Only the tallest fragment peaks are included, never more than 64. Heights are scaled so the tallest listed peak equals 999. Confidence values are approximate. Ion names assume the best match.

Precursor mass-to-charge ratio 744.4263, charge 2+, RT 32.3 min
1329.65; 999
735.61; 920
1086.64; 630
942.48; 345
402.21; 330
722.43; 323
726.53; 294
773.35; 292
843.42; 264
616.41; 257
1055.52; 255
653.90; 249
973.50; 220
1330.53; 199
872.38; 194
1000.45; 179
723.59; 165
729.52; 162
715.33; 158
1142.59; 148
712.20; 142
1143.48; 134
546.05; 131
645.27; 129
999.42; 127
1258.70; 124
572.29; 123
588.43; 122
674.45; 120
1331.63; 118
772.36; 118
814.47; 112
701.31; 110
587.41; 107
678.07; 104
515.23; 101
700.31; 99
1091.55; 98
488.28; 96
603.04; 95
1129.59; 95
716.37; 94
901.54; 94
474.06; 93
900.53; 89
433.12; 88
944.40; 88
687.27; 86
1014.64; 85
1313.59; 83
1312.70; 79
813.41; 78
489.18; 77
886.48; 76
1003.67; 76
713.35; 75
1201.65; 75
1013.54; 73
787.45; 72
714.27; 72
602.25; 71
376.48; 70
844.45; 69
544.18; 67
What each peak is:
mz,ion
433.12,y4
645.27,y6 +VL
716.37,y7 +A
773.35,y8 +G
872.38,y9 +V
973.50,y10 +T
1086.64,y11 +L
1201.65,y12 +D
402.21,b2 +[TMT6plex]-GD
515.23,b3 +L
616.41,b4 +T
715.33,b5 +V
772.36,b6 +G
843.42,b7 +A
942.48,b8 +V
1055.52,b9 +L
1142.59,b10 +S
1313.59,b12 +GN
687.27,a5
735.61,parent-H2O^2
844.45,b7 13C
1143.48,b10 13C
Proposed peptides:
- [TMT6plex]-GDLTVGAVLSGNR (secure)
Modifications: a TMT 6/10/11-plex tag on the N-terminus | Calculated monoisotopic mass: 1486.8306 Da | Precursor error: +5.0 ppm | Explained intensity: 46% | Bonds covered: 11 of 12 | From protein: Aconitate hydratase (acnA, Q8X7C7) | Taxon: Escherichia coli | Residues the ladder does not order: G11-N12

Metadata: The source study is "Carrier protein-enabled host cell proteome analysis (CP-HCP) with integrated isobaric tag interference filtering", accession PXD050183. The sample comes from Escherichia coli. Sample details: strain: DH5-alpha; material: cell lysate digest; medium: LB broth. The proteins had been digested by trypsin. Setup: Orbitrap Fusion, CID. Fragment tolerance: 0.5 m/z.